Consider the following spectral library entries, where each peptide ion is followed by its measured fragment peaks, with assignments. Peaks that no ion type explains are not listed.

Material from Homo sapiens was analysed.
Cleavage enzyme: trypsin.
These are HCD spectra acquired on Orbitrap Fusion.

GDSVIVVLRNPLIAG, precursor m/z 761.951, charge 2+
260.161 18 y3
359.157 8 b4
454.229 6 b5-H2O
470.297 14 y5
472.241 12 b5
571.309 6 b6
575.834 10 b11++
584.340 8 y6
632.374 49 b12++
670.379 10 b7
679.912 7 b13-H2O++
680.404 6 b13-NH3++
688.916 100 b13++
724.435 42 b14++
740.444 14 y7
783.458 7 b8
853.526 18 y8
939.561 22 b9
952.591 14 y9
1051.662 15 y10
1053.604 25 b10
1263.741 25 b12
Conf.: confident

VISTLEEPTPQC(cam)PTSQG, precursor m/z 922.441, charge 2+
102.055 4 imm E
187.071 5 y2-NH3
204.098 14 y2
216.098 4 internal SQ
226.119 6 internal PQ
291.130 11 y3
300.192 4 b3
414.199 6 internal PTSQ
472.203 5 y5-NH3
489.230 53 y5
514.324 9 b5
584.249 8 internal PTPQC(cam)
625.354 6 b6-H2O
643.366 30 b6
649.261 28 y6
754.395 10 b7-H2O
772.408 69 b7
869.459 5 b8
874.372 100 y8
952.504 13 b9-H2O
970.509 62 b9
1072.472 84 y10
1195.619 19 b11
1201.514 34 y11
1330.564 9 y12
1355.654 33 b12
1553.759 5 b14
Conf.: confident